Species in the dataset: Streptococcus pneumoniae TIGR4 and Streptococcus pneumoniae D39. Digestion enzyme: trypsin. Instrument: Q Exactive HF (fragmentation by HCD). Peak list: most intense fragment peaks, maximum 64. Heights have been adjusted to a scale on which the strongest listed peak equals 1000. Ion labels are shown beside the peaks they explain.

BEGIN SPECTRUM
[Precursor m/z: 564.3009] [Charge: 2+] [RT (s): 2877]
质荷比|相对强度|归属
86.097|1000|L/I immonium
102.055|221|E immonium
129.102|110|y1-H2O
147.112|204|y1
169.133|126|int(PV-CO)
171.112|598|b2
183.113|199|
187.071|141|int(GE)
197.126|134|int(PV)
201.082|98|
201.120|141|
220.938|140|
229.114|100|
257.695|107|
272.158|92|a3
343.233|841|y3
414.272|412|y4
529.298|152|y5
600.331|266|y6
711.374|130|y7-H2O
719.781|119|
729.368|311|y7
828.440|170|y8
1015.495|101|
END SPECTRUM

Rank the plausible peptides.
LGEVEADAPVK
How sure: firm, 99%
Alternative assignments: none close

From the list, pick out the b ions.
b2.